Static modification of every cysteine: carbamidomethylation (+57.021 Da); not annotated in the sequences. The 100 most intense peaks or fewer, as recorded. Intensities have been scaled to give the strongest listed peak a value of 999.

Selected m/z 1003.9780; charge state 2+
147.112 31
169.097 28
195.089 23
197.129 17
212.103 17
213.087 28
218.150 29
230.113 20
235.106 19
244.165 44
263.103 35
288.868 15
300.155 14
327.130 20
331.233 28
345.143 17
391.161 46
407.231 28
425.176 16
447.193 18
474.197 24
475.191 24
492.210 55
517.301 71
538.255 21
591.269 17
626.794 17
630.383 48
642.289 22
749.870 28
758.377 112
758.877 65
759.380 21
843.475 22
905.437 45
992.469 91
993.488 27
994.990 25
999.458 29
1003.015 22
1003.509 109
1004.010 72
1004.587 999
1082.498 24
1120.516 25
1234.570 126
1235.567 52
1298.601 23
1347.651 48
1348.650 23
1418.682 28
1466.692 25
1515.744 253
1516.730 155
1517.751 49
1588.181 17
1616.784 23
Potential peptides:
* FDQTPALNQSCDIGEIAK (almost certain, 99%)
Modifications: only the fixed ones
Calculated mass: 2005.9415 Da
Precursor error: -0.0 ppm
Share of listed intensity explained: 43%
Bonds covered: 14 of 17
Protein match: Ribonuclease J (rnj, A0ABN3ZBL5)
Position in protein: 167-184
Species: Bacillus atrophaeus
Order taken from the database: F1-D2, C11-D12, G14-E15
Fragment matches:
y1: 147.112
y2: 218.150
y3: 331.233
y5: 517.301
y6: 630.383
y8: 905.437
y9: 992.469
y10: 1120.516
y11: 1234.570
y12: 1347.651
y13: 1418.682
y14: 1515.744
y14++: 758.377
y15: 1616.784
b2: 263.103
b3: 391.161
b4: 492.210
y14-NH3++: 749.870
b4-H2O: 474.197
b6-H2O: 642.289
a2: 235.106
internal PA: 169.097
internal QT-H2O: 212.103
internal QT: 230.113
internal IGE: 300.155
y14++ 13C: 758.877
y14++ 13C2: 759.380
y11 13C: 1235.567
y12 13C: 1348.650

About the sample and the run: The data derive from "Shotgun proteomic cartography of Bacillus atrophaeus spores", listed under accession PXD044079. Species sampled: Bacillus atrophaeus ATCC 9372. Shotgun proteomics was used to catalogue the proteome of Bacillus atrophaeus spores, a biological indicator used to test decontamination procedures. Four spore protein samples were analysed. Protease: trypsin. Tandem mass spectra were obtained on Q Exactive HF.